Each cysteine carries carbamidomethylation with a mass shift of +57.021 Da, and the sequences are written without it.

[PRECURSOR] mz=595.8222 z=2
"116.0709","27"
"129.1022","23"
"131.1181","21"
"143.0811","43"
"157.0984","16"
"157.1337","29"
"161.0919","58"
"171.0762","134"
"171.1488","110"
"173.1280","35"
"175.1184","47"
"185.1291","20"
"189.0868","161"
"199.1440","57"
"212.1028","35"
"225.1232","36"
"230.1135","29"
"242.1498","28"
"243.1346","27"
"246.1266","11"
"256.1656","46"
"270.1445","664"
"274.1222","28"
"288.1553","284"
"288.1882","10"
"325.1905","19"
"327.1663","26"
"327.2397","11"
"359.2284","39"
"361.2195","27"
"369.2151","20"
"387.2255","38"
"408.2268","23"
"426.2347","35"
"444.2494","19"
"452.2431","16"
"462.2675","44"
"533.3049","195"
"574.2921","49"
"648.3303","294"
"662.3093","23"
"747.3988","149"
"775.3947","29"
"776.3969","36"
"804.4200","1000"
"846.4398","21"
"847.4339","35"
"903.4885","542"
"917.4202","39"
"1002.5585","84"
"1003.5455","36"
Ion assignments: [(129.1022, "internal VG-CO"), (157.0984, "internal VG"), (161.0919, "a2"), (171.0762, "b2-H2O"), (171.1488, "internal VV-CO"), (175.1184, "y1"), (189.0868, "b2"), (199.1440, "internal VV"), (256.1656, "internal VVG"), (270.1445, "b3-H2O"), (288.1553, "b3"), (359.2284, "a4"), (361.2195, "y3"), (369.2151, "b4-H2O"), (387.2255, "b4"), (426.2347, "b5-H2O"), (444.2494, "b5"), (452.2431, "y9^2"), (462.2675, "y4"), (533.3049, "y5"), (648.3303, "y6"), (747.3988, "y7"), (804.4200, "y8"), (903.4885, "y9"), (1002.5585, "y10")]
Call: STVVGVDATSVR
Confidence: confident
Mods: none | Formula: C49H87N15O19 | Precursor mass error: -0.4 ppm | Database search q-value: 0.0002 | Measured neutral mass: 1189.630 Da | Order taken from the database: S1-T2, S10-V11

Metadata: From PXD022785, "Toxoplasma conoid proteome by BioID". Sample source (organism): Toxoplasma gondii RH. The sample: strain: RH Δku80 TATi; material: tachyzoites; treatment: biotin; dose: 150 µM; time: 24 h; medium: ED1 medium in human foreskin fibroblasts; extract: streptavidin pulldown. Peptides were generated by digestion with trypsin. Acquisition instrument: Q Exactive.